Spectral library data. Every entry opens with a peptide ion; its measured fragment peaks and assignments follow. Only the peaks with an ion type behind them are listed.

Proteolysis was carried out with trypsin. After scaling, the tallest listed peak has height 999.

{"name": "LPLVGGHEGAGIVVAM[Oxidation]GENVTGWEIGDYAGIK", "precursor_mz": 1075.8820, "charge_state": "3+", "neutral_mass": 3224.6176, "mass_to_charge": [129.101, 147.113, 183.148, 211.143, 219.079, 317.215, 324.228, 388.256, 423.300, 666.350, 685.894, 723.368, 803.444, 836.452, 931.503, 947.484, 965.492, 988.522, 1073.607, 1101.602, 1151.578, 1200.673, 1208.597, 1299.740, 1309.642, 1370.772, 1408.723, 1517.810, 1522.761, 1703.885, 1708.823, 1817.916, 1916.993], "intensity": [175, 105, 74, 135, 87, 139, 99, 139, 72, 95, 93, 557, 129, 374, 171, 140, 453, 611, 257, 571, 284, 461, 782, 650, 999, 290, 157, 74, 167, 116, 93, 169, 323], "ion": ["y1-H2O", "y1", "a2", "b2", "int. AM[Oxidation]", "y3", "b3", "y4", "b4", "y6", "b15++", "y7", "b8", "y8", "b10", "y9-H2O", "y9", "b11", "a12", "b12", "y10", "b13", "y11", "b14", "y12", "b15", "y13", "b16", "y14", "b18", "y16", "b19", "b20"]}
Confidence: very high, 99%

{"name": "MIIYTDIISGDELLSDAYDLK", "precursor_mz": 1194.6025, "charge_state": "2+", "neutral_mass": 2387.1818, "mass_to_charge": [129.102, 201.124, 217.137, 245.131, 249.160, 260.196, 277.156, 342.201, 358.212, 378.203, 380.144, 443.251, 521.279, 538.288, 609.326, 661.320, 719.340, 724.353, 737.353, 811.384, 822.438, 832.428, 850.439, 924.471, 1338.646, 1425.677, 1538.765, 1651.848, 1766.877], "intensity": [543, 87, 516, 810, 88, 153, 128, 63, 474, 66, 139, 69, 113, 131, 316, 76, 190, 208, 492, 488, 78, 80, 221, 254, 552, 999, 589, 139, 149], "ion": ["y1-H2O", "int. IS", "a2", "b2", "int. IY-CO", "y2", "int. IY", "int. DII", "b3", "int. IYT", "int. YTD", "int. TDII", "b4", "y4", "y5", "y12-NH3++", "b6-H2O", "y6", "b6", "y7", "a7", "b7-H2O", "b7", "y8", "y12", "y13", "y14", "y15", "y16"]}
Confidence: very high, 99%

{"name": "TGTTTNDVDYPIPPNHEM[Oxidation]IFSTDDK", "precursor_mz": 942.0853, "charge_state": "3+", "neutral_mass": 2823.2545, "mass_to_charge": [129.102, 136.075, 147.112, 159.077, 260.124, 262.140, 331.125, 343.164, 478.212, 565.247, 691.286, 712.316, 905.392, 1050.439, 1068.459, 1385.635, 1449.636, 1482.688, 1528.673, 1546.687, 1659.794, 1756.823, 1855.889, 1919.887, 2034.913, 2249.029, 2299.064, 2363.063, 2464.109], "intensity": [287, 51, 50, 49, 37, 77, 21, 46, 20, 44, 30, 41, 43, 30, 33, 20, 88, 407, 68, 999, 27, 78, 51, 112, 53, 26, 28, 33, 30], "ion": ["y1-H2O", "Y immonium", "y1", "b2", "b3", "y2", "int. TND", "b4-H2O", "y4", "y5", "b7", "y6", "b9", "b10-H2O", "b10", "y12-CH4SO", "y12", "y13-CH4SO", "y13-H2O", "y13", "y14", "y15", "y16-CH4SO", "y16", "y17", "y19", "y20-CH4SO", "y20", "y21"]}
Confidence: high, 90%

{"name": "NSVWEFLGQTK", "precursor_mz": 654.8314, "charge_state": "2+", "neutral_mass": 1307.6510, "mass_to_charge": [120.081, 147.113, 184.072, 202.084, 248.161, 283.139, 301.154, 376.219, 433.242, 463.195, 693.394, 804.429, 822.436, 990.495, 991.503, 1008.515, 1107.589], "intensity": [99, 79, 145, 355, 116, 304, 370, 54, 356, 80, 475, 125, 501, 88, 92, 999, 176], "ion": ["F immonium", "y1", "b2-H2O", "b2", "y2", "b3-H2O", "b3", "y3", "y4", "int. WEF", "y6", "y7-H2O", "y7", "y8-H2O", "y8-NH3", "y8", "y9"]}
Confidence: very high, 99%